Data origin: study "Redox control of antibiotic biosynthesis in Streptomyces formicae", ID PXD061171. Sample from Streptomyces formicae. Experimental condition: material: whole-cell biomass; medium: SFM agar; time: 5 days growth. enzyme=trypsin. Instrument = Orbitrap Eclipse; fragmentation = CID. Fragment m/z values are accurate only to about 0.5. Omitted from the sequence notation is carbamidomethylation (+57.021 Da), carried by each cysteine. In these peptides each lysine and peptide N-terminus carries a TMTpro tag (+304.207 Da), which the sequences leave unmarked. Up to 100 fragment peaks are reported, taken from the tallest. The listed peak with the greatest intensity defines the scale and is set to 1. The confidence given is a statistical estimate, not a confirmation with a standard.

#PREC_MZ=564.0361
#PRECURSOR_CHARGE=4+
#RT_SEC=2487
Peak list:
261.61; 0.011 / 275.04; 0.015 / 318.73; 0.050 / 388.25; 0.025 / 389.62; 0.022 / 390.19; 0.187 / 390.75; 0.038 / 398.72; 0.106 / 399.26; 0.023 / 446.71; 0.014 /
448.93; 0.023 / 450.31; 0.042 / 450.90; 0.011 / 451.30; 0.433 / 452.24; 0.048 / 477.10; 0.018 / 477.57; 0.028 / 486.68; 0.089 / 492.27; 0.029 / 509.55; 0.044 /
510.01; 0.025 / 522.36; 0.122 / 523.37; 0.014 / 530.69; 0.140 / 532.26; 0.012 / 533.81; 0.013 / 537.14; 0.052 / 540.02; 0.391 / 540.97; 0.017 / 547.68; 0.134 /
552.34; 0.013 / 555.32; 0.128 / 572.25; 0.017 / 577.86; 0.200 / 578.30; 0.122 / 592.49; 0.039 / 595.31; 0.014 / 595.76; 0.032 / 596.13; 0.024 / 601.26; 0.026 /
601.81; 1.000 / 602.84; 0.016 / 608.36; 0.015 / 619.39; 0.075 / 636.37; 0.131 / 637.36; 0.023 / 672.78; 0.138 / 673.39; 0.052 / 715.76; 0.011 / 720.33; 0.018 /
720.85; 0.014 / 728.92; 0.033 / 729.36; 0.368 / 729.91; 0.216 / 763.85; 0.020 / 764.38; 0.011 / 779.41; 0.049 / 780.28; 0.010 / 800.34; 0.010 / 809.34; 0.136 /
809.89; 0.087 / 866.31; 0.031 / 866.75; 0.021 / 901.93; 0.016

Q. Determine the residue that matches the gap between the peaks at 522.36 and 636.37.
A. Here the gap is 114.01, a match for asparagine (N) with its residue mass of 114.04.

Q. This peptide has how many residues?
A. 13 amino acid residues.

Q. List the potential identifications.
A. {"QYHHETDEICNAK": "almost certain, 99%"}

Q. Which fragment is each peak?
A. 451.30 is y1, 522.36 is y2, 636.37 is y3, 318.73 is y3 2+, 398.72 is y4 2+, 672.78 is b8 2+, 729.36 is b9 2+, 486.68 is b9 3+, 809.34 is b10 2+, 540.02 is b10 3+, 866.31 is b11 2+, 601.81 is b12 3+, 779.41 is y4-NH3, 578.30 is b2-H2O or b11 3+, 452.24 is y1 isotope, 523.37 is y2 isotope, 637.36 is y3 isotope, 780.28 is y4-NH3 isotope

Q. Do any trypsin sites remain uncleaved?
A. No site was missed.